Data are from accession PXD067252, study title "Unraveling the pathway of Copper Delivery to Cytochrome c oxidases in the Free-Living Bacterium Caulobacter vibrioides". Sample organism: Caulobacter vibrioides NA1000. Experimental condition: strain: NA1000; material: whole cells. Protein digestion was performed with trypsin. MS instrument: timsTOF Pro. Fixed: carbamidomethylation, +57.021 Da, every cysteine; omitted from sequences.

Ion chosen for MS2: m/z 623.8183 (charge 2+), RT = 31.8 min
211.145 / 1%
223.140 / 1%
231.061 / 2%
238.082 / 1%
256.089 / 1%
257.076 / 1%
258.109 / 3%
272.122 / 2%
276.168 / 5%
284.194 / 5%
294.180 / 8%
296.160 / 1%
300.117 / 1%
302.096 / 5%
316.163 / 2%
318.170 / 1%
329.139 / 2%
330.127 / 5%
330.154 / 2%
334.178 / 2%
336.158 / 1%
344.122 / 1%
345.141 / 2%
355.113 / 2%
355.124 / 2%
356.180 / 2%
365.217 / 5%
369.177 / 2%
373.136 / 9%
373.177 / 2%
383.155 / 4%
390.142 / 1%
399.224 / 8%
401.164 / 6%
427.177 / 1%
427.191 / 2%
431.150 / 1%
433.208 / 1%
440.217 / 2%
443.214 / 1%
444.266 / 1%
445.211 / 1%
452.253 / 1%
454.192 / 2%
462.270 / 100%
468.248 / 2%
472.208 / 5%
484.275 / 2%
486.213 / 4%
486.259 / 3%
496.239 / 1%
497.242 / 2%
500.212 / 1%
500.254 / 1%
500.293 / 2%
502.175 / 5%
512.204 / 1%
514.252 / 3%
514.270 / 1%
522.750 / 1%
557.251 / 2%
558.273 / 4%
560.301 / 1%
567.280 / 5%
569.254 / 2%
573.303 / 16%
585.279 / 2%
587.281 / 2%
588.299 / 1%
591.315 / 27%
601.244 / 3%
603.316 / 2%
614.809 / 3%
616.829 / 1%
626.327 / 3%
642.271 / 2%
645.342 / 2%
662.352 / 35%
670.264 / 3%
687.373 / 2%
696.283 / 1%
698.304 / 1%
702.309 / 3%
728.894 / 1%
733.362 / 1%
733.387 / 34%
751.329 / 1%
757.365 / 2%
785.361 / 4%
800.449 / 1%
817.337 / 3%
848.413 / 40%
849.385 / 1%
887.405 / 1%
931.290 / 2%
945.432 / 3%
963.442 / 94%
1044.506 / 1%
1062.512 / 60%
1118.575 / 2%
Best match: ALVDDAAEPAFK
Confidence: 0.99
Lower-ranked matches: none
Molecular formula: C56H87N13O19
Error: -1.7 ppm
Matched intensity: 81%
Backbone bonds with an ion: 10 of 11
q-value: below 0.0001
Measured neutral mass: 1245.622 Da
Matched peaks:
  231.061 DD internal
  258.109 DAA internal
  272.122 AAE internal
  276.168 y2-H2O
  284.194 b3
  294.180 y2
  302.096 DDA internal
  316.163 PAF internal
  330.127 VDD internal
  365.217 y3
  369.177 AAEP internal
  373.136 DDAA internal
  399.224 b4
  401.164 VDDA internal
  443.214 LVDD internal
  445.211 EPAF internal
  462.270 y4
  486.259 a5
  496.239 b5-H2O
  514.252 b5
  522.750 y10-H2O++
  567.280 b6-H2O
  573.303 y5-H2O
  585.279 b6
  588.299 y11++
  591.315 y5
  614.809 p-H2O++
  662.352 y6
  733.387 y7
  785.361 b8
  848.413 y8
  945.432 y9-H2O
  963.442 y9
  1044.506 y10-H2O
  1062.512 y10